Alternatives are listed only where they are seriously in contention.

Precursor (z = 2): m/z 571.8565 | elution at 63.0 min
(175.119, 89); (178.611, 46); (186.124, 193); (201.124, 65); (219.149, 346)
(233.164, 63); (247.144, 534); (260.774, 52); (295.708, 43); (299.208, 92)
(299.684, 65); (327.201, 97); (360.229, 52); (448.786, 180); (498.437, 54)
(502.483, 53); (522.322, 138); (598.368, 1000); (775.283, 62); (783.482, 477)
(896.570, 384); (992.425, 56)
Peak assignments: {"y1+": 175.119, "int. GK": 186.124, "a2+": 219.149, "b2+": 247.144, "int. LGK": 299.208, "y6++": 299.684, "int. ALAA": 327.201, "b3+": 360.229, "y9++": 448.786, "y10++": 522.322, "y6+": 598.368, "y8+": 783.482, "y9+": 896.570}
Peptide call: VFLGKPALAAR
Posterior probability: 0.99
Modifications: none | Formula: C54H91N15O12 | Intensity explained: 88% | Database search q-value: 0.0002 | Source protein: Porin (aq_1862, O67714) | Position in protein: 310-320 | Protein's organism: Aquifex aeolicus | Order not shown by the fragments: G4-K5, P6-A10

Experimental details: Organism(s): Aquifex aeolicus. Experimental condition: strain: VF5; material: cells; medium: SME mineral medium with H2/CO2 and thiosulfate; time: late exponential phase; extract: soluble fraction. For digestion, trypsin was used. For these measurements the instrument was Q Exactive and fragmentation was done by HCD.